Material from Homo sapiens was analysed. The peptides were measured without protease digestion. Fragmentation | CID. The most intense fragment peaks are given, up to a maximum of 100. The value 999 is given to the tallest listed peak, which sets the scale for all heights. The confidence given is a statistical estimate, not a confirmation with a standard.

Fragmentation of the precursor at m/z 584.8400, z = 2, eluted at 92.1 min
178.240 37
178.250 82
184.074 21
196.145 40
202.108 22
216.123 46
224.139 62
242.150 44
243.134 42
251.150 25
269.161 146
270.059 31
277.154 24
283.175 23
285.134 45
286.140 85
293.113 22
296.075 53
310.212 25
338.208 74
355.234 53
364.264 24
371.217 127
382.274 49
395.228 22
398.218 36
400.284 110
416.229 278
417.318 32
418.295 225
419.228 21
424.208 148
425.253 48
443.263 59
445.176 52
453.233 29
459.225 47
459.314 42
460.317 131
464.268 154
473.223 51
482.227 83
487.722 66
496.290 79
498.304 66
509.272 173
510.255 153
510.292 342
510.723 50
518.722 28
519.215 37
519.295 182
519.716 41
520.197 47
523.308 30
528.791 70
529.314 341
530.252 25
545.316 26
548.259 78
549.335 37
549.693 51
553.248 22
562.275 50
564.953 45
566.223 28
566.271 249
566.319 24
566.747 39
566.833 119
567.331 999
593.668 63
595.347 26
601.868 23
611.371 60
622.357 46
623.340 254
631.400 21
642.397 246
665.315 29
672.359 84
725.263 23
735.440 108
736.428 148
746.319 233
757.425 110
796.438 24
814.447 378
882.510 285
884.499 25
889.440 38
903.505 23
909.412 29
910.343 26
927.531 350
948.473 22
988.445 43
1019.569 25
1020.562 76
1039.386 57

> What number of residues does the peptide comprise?
10 residues long.

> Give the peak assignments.
y2 +HI	269.161
y3 +F	416.229
y4 +L	529.314
y5 +L	642.397
y6 +D	757.425
y7 +G	814.447
y8 +L	927.531
y8(2+)	464.268
b2 +QL	242.150
b3 +L	355.234
b9(2+)	519.295
y2-H2O	251.150
y3-H2O	398.218
y7-H2O	796.438
b2-H2O	224.139
b3-NH3	338.208
b4-NH3	395.228
b5-H2O	509.272
b5-NH3	510.255
b6-H2O	622.357
b6-NH3	623.340
b7-H2O	735.440
b7-NH3	736.428
b8-H2O	882.510
b9-H2O	1019.569
b9-H2O(2+)	510.292
internal FH	285.134
internal LGD	286.140

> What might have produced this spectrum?
QLLGDLLFHI
Certainty: 0.99
Other possibilities: none close

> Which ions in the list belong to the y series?
y2, y3, y4, y5, y6, y7 and y8.